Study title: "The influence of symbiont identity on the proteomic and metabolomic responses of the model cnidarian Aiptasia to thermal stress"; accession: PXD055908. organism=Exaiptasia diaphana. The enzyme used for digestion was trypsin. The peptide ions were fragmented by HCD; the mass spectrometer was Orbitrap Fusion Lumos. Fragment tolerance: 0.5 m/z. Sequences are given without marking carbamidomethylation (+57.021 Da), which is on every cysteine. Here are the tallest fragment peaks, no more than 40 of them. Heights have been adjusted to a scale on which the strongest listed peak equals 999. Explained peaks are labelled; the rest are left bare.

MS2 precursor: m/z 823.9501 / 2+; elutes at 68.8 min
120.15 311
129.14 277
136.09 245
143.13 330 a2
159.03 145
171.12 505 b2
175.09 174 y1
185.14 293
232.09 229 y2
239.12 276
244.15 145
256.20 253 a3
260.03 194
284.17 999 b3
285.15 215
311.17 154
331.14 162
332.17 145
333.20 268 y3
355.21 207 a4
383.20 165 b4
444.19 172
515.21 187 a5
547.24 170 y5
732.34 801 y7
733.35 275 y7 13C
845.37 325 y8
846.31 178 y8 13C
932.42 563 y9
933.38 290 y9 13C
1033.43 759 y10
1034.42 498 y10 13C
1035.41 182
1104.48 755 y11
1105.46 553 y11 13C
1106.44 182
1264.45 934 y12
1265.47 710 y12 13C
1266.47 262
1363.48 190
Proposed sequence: VALVCATSLGQTLTGR (prob. 0.99)
Monoisotopic mass: 1645.8821 Da
Cleavages seen: 12 of 15
Protein match: Calcium-binding protein (A0A913XUA3)
Neutral mass: 1645.886 Da